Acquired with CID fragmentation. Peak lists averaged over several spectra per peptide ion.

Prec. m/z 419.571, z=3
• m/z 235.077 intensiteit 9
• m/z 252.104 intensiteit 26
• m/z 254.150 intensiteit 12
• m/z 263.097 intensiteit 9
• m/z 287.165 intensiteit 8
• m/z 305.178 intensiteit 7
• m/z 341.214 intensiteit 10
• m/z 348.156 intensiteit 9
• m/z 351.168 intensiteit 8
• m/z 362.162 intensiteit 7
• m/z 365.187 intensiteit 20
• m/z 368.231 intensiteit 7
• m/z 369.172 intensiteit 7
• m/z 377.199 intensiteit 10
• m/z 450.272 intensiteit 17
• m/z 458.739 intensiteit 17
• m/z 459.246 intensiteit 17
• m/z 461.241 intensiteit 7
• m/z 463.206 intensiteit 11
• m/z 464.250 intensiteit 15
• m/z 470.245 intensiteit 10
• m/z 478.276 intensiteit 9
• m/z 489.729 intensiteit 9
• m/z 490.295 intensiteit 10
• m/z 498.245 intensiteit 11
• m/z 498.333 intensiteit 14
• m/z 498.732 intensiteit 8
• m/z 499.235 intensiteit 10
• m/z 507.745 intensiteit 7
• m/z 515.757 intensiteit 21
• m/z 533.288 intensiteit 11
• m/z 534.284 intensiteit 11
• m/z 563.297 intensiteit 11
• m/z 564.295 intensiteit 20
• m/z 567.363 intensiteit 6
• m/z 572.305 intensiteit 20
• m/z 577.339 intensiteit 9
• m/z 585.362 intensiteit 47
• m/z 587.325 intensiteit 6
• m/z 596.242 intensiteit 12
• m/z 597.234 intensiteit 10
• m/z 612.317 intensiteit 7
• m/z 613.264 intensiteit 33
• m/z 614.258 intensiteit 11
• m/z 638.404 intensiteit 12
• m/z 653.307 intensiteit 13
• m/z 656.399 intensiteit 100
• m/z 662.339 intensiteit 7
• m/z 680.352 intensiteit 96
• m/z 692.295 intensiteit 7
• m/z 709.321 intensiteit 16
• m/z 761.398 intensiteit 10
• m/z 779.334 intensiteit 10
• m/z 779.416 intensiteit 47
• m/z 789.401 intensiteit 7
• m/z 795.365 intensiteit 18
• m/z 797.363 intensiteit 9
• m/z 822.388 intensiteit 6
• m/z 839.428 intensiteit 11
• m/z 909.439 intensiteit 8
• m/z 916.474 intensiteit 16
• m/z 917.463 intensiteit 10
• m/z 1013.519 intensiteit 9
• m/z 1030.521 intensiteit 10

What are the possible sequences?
{"LLNHVFDLSAK": "secure"}

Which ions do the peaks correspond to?
y6+ 680.352, y7+ 779.416, y9++ 515.757, internal LNH 365.187, y10++ 572.305, a4+ 450.272, y8++ iso1 459.246, y8++ 458.739, y8+ 916.474, internal LNHV 464.250, y10-H2O++ 563.297, y5+ 533.288, internal NHVF 498.245, b7+ 839.428, internal FDLS 463.206, y9+ 1030.521, y7-H2O+ 761.398, y8+ iso1 917.463, b3+ 341.214, b5+ 577.339, b4+ 478.276, y3-H2O+ 287.165, internal NHV 351.168, y3+ 305.178, internal VFD 362.162, b4-NH3+ 461.241, y6-H2O+ 662.339